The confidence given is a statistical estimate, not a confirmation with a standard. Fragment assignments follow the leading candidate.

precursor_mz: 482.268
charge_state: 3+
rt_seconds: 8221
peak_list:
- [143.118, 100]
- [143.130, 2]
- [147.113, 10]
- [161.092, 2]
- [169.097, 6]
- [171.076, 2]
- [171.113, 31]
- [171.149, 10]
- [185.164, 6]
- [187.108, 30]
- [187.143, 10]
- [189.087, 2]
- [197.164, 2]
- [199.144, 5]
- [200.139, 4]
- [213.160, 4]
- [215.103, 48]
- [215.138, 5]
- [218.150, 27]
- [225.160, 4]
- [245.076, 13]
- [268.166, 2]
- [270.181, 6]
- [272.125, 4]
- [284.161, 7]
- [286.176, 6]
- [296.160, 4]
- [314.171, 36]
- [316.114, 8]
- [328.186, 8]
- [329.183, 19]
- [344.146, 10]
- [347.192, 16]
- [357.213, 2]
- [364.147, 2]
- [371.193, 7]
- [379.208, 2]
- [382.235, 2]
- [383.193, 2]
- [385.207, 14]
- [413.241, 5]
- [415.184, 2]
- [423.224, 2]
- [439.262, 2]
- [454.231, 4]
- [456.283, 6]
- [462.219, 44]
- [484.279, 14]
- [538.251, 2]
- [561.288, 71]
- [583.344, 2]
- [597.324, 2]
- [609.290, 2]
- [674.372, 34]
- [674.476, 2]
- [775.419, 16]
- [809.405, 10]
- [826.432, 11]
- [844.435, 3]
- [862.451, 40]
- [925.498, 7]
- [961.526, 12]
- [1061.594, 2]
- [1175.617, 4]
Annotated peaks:
- 143.12: a_2
- 561.29: y_5
- 215.10: int. VD
- 462.22: y_4
- 862.45: y_8
- 314.17: int. VDV
- 674.37: y_6
- 171.11: b_2
- 187.11: int. VS
- 218.15: y_2
- 329.18: y_3-H2O
- 775.42: y_7
- 347.19: y_3
- 484.28: b_5
- 385.21: b_4
- 245.08: int. DE
- 961.53: y_9
- 344.15: int. VDE
- 147.11: y_1
- 171.15: int. VV-CO
- 187.14: int. TL-CO
- 316.11: int. DEA
- 328.19: int. IVD
- 185.16: int. IV-CO
- 286.18: int. VVS
- 456.28: a_5
- 169.10: int. VS-H2O
- 270.18: b_3
- 199.14: int. VV
- 413.24: int. VDVV
- 215.14: int. TL
- 213.16: int. IV
- 1175.62: y_11
- 200.14: y_2-H2O
- 844.44: y_8-H2O
- 161.09: int. ST-CO
- 415.18: int. VDEA
- 583.34: b_6
- 379.21: y_7-H2O^2
- 268.17: int. VVS-H2O
- 189.09: int. ST
- 357.21: a_4
- 171.08: int. ST-H2O
Leading candidate: GIVDVVSTLVDEAK
How sure: near certain
Mods: none
Bond coverage: 12 of 13
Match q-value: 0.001
Protein match: DNA polymerase sliding clamp (pcn, R9TC77)
Location: 13-26
Observed mass: 1443.782 Da
Order taken from the database: G1-I2

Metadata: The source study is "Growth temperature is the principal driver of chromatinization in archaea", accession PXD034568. Conditions of this sample: organism: Methanomassiliicoccus luminyensis; strain: DSM 25720; material: cells; extract: whole cell extract; time: 10 days growth. Enzyme used for proteolysis: trypsin. Fragmentation by HCD; spectra measured on Q Exactive.